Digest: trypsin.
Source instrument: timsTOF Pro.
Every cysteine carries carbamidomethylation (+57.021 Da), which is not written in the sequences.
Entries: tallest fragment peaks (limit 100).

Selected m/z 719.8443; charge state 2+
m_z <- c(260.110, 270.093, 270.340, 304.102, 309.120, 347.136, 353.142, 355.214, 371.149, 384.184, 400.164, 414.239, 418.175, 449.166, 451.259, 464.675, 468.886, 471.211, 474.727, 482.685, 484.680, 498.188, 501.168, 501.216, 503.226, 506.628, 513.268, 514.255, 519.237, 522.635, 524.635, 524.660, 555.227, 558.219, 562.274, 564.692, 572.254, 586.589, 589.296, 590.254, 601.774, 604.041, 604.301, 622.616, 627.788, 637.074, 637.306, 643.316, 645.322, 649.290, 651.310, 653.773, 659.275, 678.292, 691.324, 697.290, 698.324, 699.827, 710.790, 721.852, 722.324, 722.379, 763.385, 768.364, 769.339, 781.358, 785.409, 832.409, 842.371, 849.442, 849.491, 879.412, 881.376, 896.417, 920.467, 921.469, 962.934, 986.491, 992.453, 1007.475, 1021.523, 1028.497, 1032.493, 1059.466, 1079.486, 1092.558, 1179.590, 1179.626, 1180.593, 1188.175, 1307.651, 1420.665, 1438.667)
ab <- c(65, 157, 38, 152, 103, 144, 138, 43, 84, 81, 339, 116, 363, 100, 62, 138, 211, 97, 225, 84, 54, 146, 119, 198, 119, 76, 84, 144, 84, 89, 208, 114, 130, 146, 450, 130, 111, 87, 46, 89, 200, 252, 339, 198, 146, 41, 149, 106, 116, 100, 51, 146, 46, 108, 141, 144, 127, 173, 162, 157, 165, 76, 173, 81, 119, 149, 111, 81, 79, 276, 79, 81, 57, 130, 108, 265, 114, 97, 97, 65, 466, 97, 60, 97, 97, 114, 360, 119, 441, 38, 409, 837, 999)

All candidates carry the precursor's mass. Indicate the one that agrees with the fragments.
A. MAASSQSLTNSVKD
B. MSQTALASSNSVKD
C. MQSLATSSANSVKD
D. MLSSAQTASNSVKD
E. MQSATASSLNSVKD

Option E: MQSATASSLNSVKD. Tally of matched b and y ions: 2 for A, 5 for B, 6 for C, 2 for D and 11 for E.

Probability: 99%
Peak assignments:
- y10, 1021.523
- y5, 562.274
- y12 isotope, 1180.593
- y13, 1307.651
- b4, 418.175
- y12, 1179.590
- b4-H2O, 400.164
- y8, 849.442
- b5-H2O, 501.216
- b3, 347.136
- int. LNSV, 414.239
- y13-H2O++, 645.322
- y11, 1092.558
- b6-H2O, 572.254
- y9, 920.467
- b6, 590.254
- y8-NH3, 832.409
- b2, 260.110
- b7-H2O, 659.275